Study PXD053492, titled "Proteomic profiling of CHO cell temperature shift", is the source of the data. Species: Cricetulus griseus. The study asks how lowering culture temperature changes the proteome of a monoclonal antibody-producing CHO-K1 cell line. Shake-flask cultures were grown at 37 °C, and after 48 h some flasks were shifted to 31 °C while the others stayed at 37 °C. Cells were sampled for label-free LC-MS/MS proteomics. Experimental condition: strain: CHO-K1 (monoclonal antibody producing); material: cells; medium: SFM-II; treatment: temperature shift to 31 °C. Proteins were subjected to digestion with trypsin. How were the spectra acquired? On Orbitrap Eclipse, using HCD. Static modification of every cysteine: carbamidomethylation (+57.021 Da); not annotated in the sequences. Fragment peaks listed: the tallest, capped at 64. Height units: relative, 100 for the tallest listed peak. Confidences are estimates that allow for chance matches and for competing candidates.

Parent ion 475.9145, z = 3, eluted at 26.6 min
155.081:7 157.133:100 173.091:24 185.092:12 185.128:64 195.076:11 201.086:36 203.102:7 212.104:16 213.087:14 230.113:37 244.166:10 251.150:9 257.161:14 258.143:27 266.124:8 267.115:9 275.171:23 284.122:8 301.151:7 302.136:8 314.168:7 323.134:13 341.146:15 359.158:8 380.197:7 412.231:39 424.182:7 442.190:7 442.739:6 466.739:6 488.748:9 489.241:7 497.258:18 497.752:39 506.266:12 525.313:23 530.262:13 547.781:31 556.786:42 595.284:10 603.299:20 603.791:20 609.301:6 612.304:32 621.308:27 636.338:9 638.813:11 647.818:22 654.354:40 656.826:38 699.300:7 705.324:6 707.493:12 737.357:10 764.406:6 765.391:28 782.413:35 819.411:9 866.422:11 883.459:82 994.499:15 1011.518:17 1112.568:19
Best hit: LAETQTQELHQK (0.99)
PTMs: none
Formula: C60H100N18O22
Calculated mass: 1424.7260 Da
Precursor error: -3.0 ppm
Intensity explained: 77%
Backbone bonds with an ion: 10 of 11
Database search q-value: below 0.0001
Order not shown by the fragments: Q11-K12
Peak annotations:
* 157.13 = a2
* 173.09 = internal-AE-CO
* 185.13 = b2
* 201.09 = internal-AE
* 212.10 = internal-TQ-H2O
* 230.11 = internal-TQ
* 251.15 = internal-LH
* 257.16 = y2-H2O
* 258.14 = y2-NH3
* 266.12 = internal-HQ
* 275.17 = y2
* 284.12 = internal-AET-H2O
* 302.14 = internal-AET
* 314.17 = b3
* 341.15 = internal-ETQ-H2O
* 359.16 = internal-ETQ
* 412.23 = y3
* 497.26 = y8-H2O 2+
* 497.75 = y8-NH3 2+
* 506.27 = y8 2+
* 525.31 = y4
* 547.78 = y9-H2O 2+
* 556.79 = y9 2+
* 612.30 = y10-H2O 2+
* 621.31 = y10 2+
* 647.82 = y11-H2O 2+
* 654.35 = y5
* 656.83 = y11 2+
* 764.41 = y6-H2O
* 765.39 = y6-NH3
* 782.41 = y6
* 883.46 = y7
* 994.50 = y8-NH3
* 1011.52 = y8
* 1112.57 = y9